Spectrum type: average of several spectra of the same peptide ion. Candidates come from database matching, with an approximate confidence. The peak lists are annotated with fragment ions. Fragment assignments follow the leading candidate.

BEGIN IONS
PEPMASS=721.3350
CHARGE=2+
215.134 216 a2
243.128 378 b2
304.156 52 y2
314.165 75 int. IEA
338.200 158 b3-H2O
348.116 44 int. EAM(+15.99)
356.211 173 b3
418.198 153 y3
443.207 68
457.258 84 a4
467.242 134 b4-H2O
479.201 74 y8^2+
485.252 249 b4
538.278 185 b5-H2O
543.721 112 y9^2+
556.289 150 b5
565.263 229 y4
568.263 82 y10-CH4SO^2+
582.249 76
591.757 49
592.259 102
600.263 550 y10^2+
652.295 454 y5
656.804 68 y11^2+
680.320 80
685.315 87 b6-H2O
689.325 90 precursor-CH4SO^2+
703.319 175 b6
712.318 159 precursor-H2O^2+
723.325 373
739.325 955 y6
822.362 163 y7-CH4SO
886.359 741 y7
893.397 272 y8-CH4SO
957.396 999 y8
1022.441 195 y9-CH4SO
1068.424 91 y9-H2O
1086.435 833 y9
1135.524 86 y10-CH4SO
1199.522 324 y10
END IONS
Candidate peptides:
1) EIIEAM(+15.99)SSFNER (high)
Modifications: oxidation on M6 | Elemental formula: C60H96N16O23S | Monoisotopic mass: 1440.6555 Da | Protein's organism: Zea mays | Residues whose order the peaks leave open: E11-R12

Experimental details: In terms of species, the sample is from Zea mays. Frag. method: CID.